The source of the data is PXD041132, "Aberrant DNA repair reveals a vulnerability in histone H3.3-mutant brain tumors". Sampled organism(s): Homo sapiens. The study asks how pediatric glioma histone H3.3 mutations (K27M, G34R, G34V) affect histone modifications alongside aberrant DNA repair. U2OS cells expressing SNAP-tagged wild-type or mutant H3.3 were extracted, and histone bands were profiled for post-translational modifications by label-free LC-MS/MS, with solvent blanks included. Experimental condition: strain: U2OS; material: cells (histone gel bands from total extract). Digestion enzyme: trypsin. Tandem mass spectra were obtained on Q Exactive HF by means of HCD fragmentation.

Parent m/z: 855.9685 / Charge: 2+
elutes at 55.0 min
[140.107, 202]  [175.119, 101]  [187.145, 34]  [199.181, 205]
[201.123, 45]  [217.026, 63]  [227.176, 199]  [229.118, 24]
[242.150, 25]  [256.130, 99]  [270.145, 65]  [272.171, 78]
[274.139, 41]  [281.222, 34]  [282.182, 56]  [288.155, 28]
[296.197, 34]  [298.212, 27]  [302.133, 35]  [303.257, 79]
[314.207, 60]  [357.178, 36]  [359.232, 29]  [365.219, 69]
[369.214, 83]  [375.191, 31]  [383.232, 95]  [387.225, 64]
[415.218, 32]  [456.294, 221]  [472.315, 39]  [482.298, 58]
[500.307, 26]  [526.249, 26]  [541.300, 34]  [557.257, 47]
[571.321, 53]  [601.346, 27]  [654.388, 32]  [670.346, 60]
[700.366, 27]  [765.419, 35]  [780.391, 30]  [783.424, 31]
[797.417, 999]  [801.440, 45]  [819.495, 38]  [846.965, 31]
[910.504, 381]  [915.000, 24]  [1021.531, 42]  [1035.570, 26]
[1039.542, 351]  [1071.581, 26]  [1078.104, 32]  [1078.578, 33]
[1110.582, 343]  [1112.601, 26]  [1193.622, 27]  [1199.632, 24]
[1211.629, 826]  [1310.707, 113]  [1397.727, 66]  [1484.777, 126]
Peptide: LLSSVTAELPEDK[+56.0262]PR (confidence 0.90)
Molecular formula: C75H127N19O26 | Precursor error: +1.4 ppm | Backbone bonds with an ion: 13 of 14 | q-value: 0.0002 | Protein match: Queuine tRNA-ribosyltransferase accessory subunit 2 (QTRT2, Q9H974) | Taxon: Homo sapiens | Observed mass: 1709.922 Da | Order not shown by the fragments: none
Fragment ions:
ion	m/z
y1 +R	175.12
y2 +P	272.17
y3 +K[+56.0262]	456.29
y4 +D	571.32
y5 +E	700.37
y6 +P	797.42
y7 +L	910.50
y8 +E	1039.54
y9 +A	1110.58
y10 +T	1211.63
y11 +V	1310.71
y12 +S	1397.73
y13 +S	1484.78
b2 +LL	227.18
b3 +S	314.21
b5 +SV	500.31
b8 +TAE	801.44
y6-17	780.39
y8-18	1021.53
y10-18	1193.62
b3-18	296.20
b4-18	383.23
b5-18	482.30
b7-18	654.39
b8-18	783.42
a2	199.18
a5	472.32
prec-18^2	846.97
int. LS	201.12
int. SSV-18	256.13
int. LSS-18	270.15
int. SSV	274.14
int. K[+56.0262]P	282.18
int. LSS	288.16
int. TAE	302.13
int. SSVT	375.19
int. LSSV	387.23
int. TAEL	415.22
int. PEDK[+56.0262]	526.25